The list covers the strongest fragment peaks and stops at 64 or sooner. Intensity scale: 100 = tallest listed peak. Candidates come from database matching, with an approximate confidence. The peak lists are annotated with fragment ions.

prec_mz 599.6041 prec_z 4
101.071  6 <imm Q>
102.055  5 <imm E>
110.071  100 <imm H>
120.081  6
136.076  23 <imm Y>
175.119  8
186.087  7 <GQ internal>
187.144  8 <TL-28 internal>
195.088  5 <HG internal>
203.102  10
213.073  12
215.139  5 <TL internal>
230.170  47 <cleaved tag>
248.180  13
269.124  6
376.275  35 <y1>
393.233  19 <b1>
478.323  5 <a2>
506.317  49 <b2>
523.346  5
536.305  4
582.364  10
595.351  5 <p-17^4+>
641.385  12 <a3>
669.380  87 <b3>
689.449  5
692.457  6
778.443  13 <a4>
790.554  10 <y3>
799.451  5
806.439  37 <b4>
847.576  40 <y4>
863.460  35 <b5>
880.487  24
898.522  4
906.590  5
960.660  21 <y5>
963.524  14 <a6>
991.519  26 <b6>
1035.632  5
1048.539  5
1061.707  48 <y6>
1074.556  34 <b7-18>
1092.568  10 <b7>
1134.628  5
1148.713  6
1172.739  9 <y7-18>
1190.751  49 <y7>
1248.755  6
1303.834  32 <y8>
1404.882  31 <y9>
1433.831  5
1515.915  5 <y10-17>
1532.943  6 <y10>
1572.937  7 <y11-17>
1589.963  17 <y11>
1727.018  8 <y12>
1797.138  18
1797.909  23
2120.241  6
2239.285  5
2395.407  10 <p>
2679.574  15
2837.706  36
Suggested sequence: (+229.16)-YLYHGQTLETLGGK(+229.16)K(+229.16) 99%
Chemical formula: C102[13C]12H182N23[15N]3O29
Theoretical neutral mass: 2394.3880 Da
Precursor mass error: -0.3 ppm
Intensity explained: 77%
Bonds covered: 13 of 14
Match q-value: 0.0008
Protein's organism: Homo sapiens

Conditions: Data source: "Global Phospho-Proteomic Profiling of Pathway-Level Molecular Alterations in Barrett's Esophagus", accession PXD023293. organism=Homo sapiens. Experimental condition: material: esophageal biopsy; multiplexed: Barrett's esophagus, paired adjacent normal and non-Barrett's control biopsies. Peptides were generated by digestion with trypsin. Instrument | Q Exactive HF-X. The software merged each recognised isotope cluster into one peak at charge 1.